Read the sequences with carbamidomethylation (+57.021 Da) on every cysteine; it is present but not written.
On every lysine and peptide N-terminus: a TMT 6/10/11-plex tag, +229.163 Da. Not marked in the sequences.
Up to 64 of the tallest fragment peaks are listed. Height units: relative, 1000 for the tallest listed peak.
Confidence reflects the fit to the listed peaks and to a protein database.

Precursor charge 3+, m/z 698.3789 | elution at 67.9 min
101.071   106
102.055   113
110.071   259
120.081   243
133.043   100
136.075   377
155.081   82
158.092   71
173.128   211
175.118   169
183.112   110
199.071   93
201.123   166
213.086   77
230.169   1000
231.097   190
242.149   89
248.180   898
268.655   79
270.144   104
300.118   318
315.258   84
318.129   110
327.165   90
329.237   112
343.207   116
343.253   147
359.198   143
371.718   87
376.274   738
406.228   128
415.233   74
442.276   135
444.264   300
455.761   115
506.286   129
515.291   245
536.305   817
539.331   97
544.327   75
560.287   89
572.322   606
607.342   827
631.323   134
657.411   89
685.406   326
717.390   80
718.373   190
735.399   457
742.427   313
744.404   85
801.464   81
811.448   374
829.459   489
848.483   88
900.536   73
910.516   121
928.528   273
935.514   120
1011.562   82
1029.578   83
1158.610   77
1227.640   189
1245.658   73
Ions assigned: 376.274: y1; 536.305: y2; 268.655: y2 2+; 607.342: y3; 735.399: y4; 848.483: y5; 935.514: y6; 329.237: b1; 444.264: b2; 572.322: b3; 685.406: b4; 742.427: b5; 829.459: b6; 928.528: b7; 1029.578: b8; 1158.610: b9; 1245.658: b10; 717.390: y4-H2O; 718.373: y4-NH3; 811.448: b6-H2O; 910.516: b7-H2O; 1011.562: b8-H2O; 1227.640: b10-H2O; 544.327: a3; 657.411: a4; 801.464: a6; 900.536: a7; 173.128: int. VT-CO; 183.112: int. VT-H2O; 201.123: int. VT; 213.086: int. TE-H2O; 231.097: int. TE; 242.149: int. QI; 300.118: int. TES-H2O; 318.129: int. TES; 101.071: Q immonium; 102.055: E immonium; 133.043: C(cam) immonium; 230.169: cleaved tag
ID: VN[Deamidated]QIGSVTESLQACK 0.75; VN[Deamidated]QIGSVTESIQACK 0.20
The I/L forms fit the peaks equally well.
Neutral mass: 2092.115 Da

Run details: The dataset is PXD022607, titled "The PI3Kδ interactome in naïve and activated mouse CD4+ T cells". Derived from Mus musculus. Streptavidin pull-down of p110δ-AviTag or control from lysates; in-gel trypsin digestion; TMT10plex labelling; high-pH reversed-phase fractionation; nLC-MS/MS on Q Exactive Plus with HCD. Experimental condition: material: CD4+ T cell blasts; extract: streptavidin affinity purification; mixed: p110δ-AviTag vs control pull-down, unstimulated vs TCR-stimulated. Digestion of the proteins employed trypsin. Data were collected with HCD fragmentation on Q Exactive Plus.